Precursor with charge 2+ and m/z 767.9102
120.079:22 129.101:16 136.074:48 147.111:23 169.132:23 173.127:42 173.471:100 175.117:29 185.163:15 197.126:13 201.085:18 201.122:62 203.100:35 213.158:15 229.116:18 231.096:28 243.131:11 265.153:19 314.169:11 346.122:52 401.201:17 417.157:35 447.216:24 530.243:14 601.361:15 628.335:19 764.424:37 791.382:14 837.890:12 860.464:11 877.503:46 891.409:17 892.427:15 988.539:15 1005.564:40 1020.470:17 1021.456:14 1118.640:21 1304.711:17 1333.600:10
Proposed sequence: TEDALQLYNQVIK - 0.99
Formula: C68H111N17O23; Explained intensity: 47%; Bonds covered: 8 of 12; Order not fixed by the main ion series: T1-E2, N9-I12
Fragment annotation:
147.11 y1
601.36 y5
764.42 y6
877.50 y7
1005.56 y8
1118.64 y9
1304.71 y11
231.10 b2
346.12 b3
417.16 b4
530.24 b5
129.10 y1-18
988.54 y8-17
203.10 a2
185.16 internal VI-28
213.16 internal VI
136.07 Y immonium

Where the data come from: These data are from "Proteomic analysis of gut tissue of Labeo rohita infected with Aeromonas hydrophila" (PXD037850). This sample is of Labeo rohita origin. Sample conditions: material: intestine tissue; treatment: vehicle (PBS injection); time: 48 hours post infection. The peptides come from proteins digested with trypsin. Mass spectrometer Orbitrap Fusion, fragmentation HCD.